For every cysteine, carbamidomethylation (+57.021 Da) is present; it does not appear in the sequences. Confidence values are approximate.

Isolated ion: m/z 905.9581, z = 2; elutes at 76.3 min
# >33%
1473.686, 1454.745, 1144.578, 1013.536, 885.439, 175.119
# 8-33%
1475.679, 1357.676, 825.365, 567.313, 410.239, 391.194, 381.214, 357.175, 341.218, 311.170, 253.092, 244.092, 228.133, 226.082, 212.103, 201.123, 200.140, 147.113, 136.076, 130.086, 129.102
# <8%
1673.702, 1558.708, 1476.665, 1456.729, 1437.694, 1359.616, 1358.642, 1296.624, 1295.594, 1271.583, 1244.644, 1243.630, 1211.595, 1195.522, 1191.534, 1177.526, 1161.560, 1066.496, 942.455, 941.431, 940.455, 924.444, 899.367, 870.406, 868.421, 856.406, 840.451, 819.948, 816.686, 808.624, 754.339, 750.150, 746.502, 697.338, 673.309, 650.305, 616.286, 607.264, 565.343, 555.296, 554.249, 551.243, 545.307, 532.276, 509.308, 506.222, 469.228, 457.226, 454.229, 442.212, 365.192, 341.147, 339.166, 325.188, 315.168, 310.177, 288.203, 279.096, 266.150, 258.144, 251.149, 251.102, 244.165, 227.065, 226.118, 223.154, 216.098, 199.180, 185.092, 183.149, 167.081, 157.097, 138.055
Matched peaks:
175.119,y1 +R
545.307,y4 +IQE
885.439,y7 +PNE
1013.536,y8 +K
1144.578,y9 +M
1243.630,y10 +V
1357.676,y11 +N
1454.745,y12 +P
244.092,b2 +QD
357.175,b3 +L
454.229,b4 +P
868.421,y7-NH3
1437.694,y12-NH3
226.082,b2-H2O
227.065,b2-NH3
339.166,b3-H2O
551.243,b5-NH3
650.305,b6-NH3
216.098,a2
212.103,internal PN
311.170,internal PNV
325.188,internal LPN
341.147,internal PNE
442.212,internal PNVM
Peptide matches:
#1 QDLPNVMKPNEIQER, probability 99%
Calculated mass: 1809.9043 Da; Intensity explained: 48%; Bonds covered: 9 of 14; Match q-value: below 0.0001; Protein match: ADP-ribosylation factor 6 (A0A5K4FBK7); Organism: Schistosoma mansoni; Observed mass: 1809.902 Da; Order not shown by the fragments: Q1-D2, P9-E11, I12-E14

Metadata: The sample was taken from Schistosoma mansoni. Sample conditions: material: male head; time: adult, 45 days after mouse infection; sex: male. Peptides were produced with trypsin as the protease.